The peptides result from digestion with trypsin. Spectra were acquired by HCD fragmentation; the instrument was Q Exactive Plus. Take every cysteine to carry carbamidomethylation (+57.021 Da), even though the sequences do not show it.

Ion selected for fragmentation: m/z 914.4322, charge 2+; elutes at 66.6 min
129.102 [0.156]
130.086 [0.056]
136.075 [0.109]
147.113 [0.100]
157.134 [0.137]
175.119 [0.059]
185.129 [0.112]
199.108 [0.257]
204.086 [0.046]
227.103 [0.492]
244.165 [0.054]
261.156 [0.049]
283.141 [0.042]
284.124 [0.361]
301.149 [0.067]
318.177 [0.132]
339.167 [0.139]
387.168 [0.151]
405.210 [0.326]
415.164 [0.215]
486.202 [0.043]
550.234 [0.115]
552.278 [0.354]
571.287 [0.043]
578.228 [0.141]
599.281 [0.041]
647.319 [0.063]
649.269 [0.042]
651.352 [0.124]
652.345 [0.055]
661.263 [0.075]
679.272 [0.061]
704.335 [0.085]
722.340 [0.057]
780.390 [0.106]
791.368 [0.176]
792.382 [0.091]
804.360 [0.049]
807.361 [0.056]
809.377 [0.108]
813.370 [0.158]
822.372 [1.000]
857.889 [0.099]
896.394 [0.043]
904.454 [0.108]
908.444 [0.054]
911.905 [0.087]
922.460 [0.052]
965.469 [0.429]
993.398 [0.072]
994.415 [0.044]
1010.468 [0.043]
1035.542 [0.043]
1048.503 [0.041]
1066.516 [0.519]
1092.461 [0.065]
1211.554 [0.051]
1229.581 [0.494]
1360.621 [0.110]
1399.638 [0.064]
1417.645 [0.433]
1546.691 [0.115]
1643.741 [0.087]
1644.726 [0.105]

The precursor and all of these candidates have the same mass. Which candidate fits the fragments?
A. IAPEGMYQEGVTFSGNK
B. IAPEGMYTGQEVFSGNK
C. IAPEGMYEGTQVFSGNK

(B)
b and y ions matched in the spectrum: 15 for A, 19 for B and 16 for C.

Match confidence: high
Assignments:
y1-H2O	129.102
y1-NH3	130.086
imm(Y)	136.075
y1	147.113
a2	157.134
b2	185.129
PE-CO internal	199.108
PE internal	227.103
y2	261.156
PEG internal	284.124
y3-NH3	301.149
y3	318.177
y4	405.210
PEGM internal	415.164
y5	552.278
a6	571.287
PEGMY internal	578.228
b6	599.281
y6	651.352
PEGMYT internal	679.272
y7	780.390
y15-H2O^2	813.370
y15^2	822.372
y16^2	857.889
y8	908.444
y9	965.469
y10-H2O	1048.503
y10	1066.516
y11	1229.581
y12	1360.621
y13-H2O	1399.638
y13	1417.645
y14	1546.691
y15	1643.741